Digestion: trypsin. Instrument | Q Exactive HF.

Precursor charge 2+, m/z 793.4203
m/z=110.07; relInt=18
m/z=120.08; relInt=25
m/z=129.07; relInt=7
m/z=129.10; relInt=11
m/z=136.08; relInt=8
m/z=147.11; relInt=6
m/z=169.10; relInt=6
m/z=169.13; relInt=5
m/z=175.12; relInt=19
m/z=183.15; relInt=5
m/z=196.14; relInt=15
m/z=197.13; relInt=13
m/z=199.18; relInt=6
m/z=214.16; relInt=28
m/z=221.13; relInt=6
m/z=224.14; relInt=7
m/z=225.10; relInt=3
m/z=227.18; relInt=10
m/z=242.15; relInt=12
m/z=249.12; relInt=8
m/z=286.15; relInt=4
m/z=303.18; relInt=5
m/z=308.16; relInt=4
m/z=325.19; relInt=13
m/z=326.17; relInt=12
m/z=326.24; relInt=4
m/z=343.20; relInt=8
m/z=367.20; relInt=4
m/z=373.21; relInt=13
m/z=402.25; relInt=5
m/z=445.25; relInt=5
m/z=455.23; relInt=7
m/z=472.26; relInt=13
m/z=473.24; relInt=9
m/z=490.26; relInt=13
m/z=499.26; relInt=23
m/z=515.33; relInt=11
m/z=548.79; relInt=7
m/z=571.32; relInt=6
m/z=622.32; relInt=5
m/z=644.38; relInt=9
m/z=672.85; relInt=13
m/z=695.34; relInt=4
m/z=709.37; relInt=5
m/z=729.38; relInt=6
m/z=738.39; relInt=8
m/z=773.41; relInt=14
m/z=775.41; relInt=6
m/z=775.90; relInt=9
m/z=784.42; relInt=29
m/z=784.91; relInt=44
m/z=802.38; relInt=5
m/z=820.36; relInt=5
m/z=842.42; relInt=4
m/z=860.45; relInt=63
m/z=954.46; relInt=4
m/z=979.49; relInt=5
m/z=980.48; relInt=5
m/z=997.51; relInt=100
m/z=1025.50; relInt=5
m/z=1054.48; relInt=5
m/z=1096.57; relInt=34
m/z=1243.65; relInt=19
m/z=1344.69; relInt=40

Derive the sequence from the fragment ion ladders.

The uncharged mass of the precursor at m/z 793.4203 (2+) is 1584.826 Da.

y ladder (C-terminus first), start = water + proton (19.018):
y1 175.12: +156.10 = R
y2 303.18: +128.06 = Q
y3 402.25: +99.07 = V
y4 515.33: +113.08 = L/I
y5 644.38: +129.05 = E
y6 773.41: +129.03 = E
y7 860.45: +87.04 = S
y8 997.51: +137.06 = H
y9 1096.57: +99.06 = V
y10 1243.65: +147.08 = F
y11 1344.69: +101.04 = T
Subtracting the last y ion from MH+: 241.14 = a gap, perhaps L/I + Q

b series, N-terminal end first, starting from the mass of a proton (1.007):
b2 242.15: +241.14 = a gap, perhaps L/I + Q
b3 343.20: +101.05 = T

What the steps support is {241.14}TFVHSEELVQR; they leave the rest open. Mass does not tell L from I, so L stands for either.

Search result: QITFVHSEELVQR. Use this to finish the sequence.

- QI: calculated 241.143, observed 241.14
Its calculated mass is 1584.826 Da, and the precursor gives 1584.826.

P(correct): 99%
Ion assignments: imm H 110.07; imm F 120.08; y(1) 175.12; a(2) 214.16; int(TF-CO) 221.13; b(2)-H2O 224.14; int(HS) 225.10; b(2) 242.15; int(TF) 249.12; y(2)-NH3 286.15; y(2) 303.18; b(3)-H2O 325.19; b(3)-NH3 326.17; b(3) 343.20; y(3) 402.25; b(4)-H2O 472.26; b(4)-NH3 473.24; y(8)-H2O++ 490.26; y(8)++ 499.26; y(4) 515.33; y(9)++ 548.79; b(5)-H2O 571.32; y(10)++ 622.32; y(5) 644.38; y(11)++ 672.85; b(6)-NH3 709.37; y(12)++ 729.38; y(6) 773.41; prec-H2O++ 784.42; prec-NH3++ 784.91; y(7) 860.45; y(8)-H2O 979.49; y(8)-NH3 980.48; y(8) 997.51; b(9)-NH3 1054.48; y(9) 1096.57; y(10) 1243.65; y(11) 1344.69